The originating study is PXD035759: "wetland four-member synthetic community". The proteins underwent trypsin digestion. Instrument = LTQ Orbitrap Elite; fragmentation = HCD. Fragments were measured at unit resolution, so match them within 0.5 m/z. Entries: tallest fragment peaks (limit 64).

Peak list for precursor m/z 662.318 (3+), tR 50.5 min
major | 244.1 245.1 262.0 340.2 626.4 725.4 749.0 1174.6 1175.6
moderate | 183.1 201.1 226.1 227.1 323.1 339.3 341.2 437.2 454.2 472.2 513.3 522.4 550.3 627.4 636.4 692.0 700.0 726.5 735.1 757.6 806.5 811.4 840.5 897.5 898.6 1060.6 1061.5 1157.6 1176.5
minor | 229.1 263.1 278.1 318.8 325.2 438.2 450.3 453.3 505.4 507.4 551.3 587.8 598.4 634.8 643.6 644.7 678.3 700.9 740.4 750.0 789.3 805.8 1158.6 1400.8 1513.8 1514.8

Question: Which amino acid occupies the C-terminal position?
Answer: Aspartate (D)

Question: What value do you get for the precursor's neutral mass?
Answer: 1983.932 Da. Working: subtract the proton mass 1.00728 from the m/z, then multiply by 3.

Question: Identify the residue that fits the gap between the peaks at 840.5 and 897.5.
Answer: Gap 57.0: glycine (G), residue mass 57.0.

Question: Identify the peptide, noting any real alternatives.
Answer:
  DIFHIVDGYNPQNPIQD (prob. 0.99)

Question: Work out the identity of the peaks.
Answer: y2 = 262.0, y2-H2O = 244.1, b10 = 1174.6, b10 13C = 1175.6, b6 = 725.4, b5 = 626.4, b13²⁺ = 757.6, b8 = 897.5, b9 = 1060.6, b4 = 513.3, b9 13C = 1061.5, b6 13C = 726.5, y7 = 811.4, a2 = 201.1, b8 13C = 898.6, b10-NH3 = 1157.6, b5 13C = 627.4, b7 = 840.5, y4-H2O = 454.2, b11²⁺ = 636.4, y4 = 472.2, b13 = 1513.8, b10²⁺ = 587.8, b13 13C = 1514.8, y14²⁺ or b14²⁺ = 805.8, b10-NH3 13C = 1158.6, b2 = 229.1, a5 = 598.4